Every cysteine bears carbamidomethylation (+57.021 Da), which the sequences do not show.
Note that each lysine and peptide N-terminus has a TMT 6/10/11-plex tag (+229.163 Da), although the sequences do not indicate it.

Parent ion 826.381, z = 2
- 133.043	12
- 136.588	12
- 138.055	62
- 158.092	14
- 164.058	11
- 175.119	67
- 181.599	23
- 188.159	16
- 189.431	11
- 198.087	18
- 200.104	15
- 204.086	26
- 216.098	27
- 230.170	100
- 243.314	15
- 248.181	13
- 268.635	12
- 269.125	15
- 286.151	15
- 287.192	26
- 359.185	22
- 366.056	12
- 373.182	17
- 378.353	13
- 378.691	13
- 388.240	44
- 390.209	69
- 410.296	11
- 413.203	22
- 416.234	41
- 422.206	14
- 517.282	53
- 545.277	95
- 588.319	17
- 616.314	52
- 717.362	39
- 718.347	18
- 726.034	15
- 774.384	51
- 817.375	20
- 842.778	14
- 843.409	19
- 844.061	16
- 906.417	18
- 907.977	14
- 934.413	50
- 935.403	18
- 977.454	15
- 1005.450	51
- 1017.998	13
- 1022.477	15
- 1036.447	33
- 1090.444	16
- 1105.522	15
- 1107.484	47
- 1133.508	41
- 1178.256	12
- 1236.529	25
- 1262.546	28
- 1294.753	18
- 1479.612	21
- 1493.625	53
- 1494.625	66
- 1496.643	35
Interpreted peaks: {"175.119": "y1 +R", "390.209": "y3 +SQ", "718.347": "y6 +AQE", "935.403": "y8 +GC", "1036.447": "y9 +T", "1107.484": "y10 +A", "1236.529": "y11 +E", "287.192": "b1 +G", "416.234": "b2 +E", "545.277": "b3 +E", "616.314": "b4 +A", "717.362": "b5 +T", "774.384": "b6 +G", "934.413": "b7 +C", "1005.450": "b8 +A", "1133.508": "b9 +Q", "1262.546": "b10 +E", "158.092": "y1-NH3", "286.151": "y2-NH3", "373.182": "y3-NH3", "388.240": "a2", "517.282": "a3", "588.319": "a4", "906.417": "a7", "977.454": "a8", "817.375": "p-H2O++", "198.087": "int(SQ-H2O)", "200.104": "int(AQ)", "216.098": "int(SQ)", "133.043": "imm. C(cam)", "230.170": "tag ion"}
Top candidate: GEEATGCAQESQR
Confidence: 0.99
Modifications: only the fixed ones | Share of listed intensity explained: 63% | Backbone bonds with an ion: 11 of 12 | Measured neutral mass: 1650.747 Da | Residues the ladder does not order: S11-Q12

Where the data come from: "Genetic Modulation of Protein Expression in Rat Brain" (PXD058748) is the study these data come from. Sample: Rattus norvegicus. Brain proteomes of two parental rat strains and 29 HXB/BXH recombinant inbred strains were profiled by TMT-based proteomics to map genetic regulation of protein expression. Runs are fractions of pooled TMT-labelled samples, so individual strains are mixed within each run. Sample conditions: material: whole brain. Proteolysis was carried out with trypsin. Run on Orbitrap Fusion, fragmented with HCD.